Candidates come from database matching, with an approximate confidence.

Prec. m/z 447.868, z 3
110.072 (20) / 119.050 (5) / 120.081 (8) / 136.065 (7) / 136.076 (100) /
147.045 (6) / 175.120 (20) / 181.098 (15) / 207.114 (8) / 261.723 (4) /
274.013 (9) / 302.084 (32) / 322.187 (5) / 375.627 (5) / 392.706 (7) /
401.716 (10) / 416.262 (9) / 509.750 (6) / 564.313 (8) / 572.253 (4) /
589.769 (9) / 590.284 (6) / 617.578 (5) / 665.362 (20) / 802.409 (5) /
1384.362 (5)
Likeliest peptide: YC[Carbamidomethyl]TDHTELFR
Match confidence: confident, 99%
PTMs: carbamidomethylation on C2
Molecular formula: C58H84N16O19S
Cleavages seen: 7 of 9
Neutral mass: 1340.582 Da
Order not shown by the fragments: T3-D4, E7-L8
Assignments: y1 175.120, y2 322.187, y4 564.313, y5 665.362, y6 802.409, y6++ 401.716, y8++ 509.750, y9++ 589.769, y6-H2O++ 392.706, immonium H 110.072, immonium F 120.081, immonium Y 136.076

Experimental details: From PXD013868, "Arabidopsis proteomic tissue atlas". Biological source: Arabidopsis thaliana. Recorded for this sample: strain: Columbia-0; genotype: wild type. Proteins were cut into peptides with trypsin. Run on Q Exactive HF, fragmented with HCD.